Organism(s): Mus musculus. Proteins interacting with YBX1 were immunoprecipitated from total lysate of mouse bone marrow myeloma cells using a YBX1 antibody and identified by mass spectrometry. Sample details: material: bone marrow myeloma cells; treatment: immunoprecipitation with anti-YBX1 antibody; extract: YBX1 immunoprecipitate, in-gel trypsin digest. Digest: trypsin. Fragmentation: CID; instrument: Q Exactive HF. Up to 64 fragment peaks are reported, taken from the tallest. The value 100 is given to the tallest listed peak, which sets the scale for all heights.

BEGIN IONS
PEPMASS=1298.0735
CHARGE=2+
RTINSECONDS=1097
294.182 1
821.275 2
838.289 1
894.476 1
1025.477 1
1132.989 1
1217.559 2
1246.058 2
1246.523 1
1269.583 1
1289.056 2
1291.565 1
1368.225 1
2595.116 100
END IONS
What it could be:
  YSQDDNDGGSSSSGASSVAGSQGTVFK [low]
Assignments: y2 +FK (294.182), y9 (894.476), b7 (838.289), b7-17 (821.275), precursor-18^2 (1289.056), precursor (2595.116)